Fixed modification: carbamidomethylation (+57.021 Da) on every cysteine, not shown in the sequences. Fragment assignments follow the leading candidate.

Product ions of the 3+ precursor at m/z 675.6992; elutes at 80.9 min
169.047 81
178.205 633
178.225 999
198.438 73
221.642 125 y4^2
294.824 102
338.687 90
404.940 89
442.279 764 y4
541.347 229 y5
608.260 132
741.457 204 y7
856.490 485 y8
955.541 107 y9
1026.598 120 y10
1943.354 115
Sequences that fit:
  EPMQTGIK(+114.04)AVDSLVPIGR (90%)
Chemical formula: C87H149N25O28S
Precursor error: +1.6 ppm
Intensity explained: 47%
Cleavages seen: 6 of 17
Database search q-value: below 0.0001
Protein: ATP synthase F(1) complex subunit alpha, mitochondrial (ATP5F1A, P25705)
Organism: Homo sapiens
Order not fixed by the main ion series: E1-K8, S12-L13, P15-R18

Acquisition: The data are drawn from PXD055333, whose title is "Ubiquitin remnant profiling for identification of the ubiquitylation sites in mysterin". This one is from Homo sapiens. Experimental condition: strain: HEK293T; material: cells; genotype: mysterin ATPase mutant (K2426A/K2775A) overexpression; extract: K-ε-GG ubiquitin remnant peptide enrichment. Protease used: trypsin. MS2 spectra: HCD, acquired on Orbitrap Fusion Lumos.